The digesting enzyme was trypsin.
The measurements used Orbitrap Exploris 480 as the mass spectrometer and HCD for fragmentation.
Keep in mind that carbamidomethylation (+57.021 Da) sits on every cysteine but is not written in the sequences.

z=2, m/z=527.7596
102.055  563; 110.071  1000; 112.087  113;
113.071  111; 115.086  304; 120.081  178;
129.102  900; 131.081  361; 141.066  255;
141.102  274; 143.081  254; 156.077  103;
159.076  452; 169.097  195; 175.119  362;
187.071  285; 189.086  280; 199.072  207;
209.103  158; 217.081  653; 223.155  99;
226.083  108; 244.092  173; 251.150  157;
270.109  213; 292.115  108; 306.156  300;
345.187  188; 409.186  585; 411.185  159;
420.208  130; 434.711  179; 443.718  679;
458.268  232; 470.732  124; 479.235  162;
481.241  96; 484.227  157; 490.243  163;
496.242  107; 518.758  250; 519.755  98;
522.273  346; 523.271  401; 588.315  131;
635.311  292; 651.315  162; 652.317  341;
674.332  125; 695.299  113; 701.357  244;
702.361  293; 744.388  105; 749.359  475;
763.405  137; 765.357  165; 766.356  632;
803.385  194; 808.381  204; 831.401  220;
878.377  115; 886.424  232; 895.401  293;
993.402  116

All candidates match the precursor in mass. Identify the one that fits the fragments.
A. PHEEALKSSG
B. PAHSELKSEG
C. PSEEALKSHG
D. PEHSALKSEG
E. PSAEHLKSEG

Answer: B
Match counts for b and y ions: 2 for A, 11 for B, 2 for C, 6 for D and 6 for E.

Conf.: 99%
Assignments: 102.055 (immonium E) | 110.071 (immonium H) | 141.102 (a(2)) | 169.097 (b(2)) | 187.071 (y(2)-H2O) | 292.115 (y(3)) | 306.156 (b(3)) | 420.208 (y(4)) | 434.711 (y(8)-H2O^2+) | 443.718 (y(8)^2+) | 479.235 (y(9)^2+) | 481.241 (b(9)-H2O^2+) | 490.243 (b(9)^2+) | 518.758 (parent-H2O^2+) | 635.311 (b(6)) | 749.359 (y(7)) | 763.405 (b(7)) | 886.424 (y(8))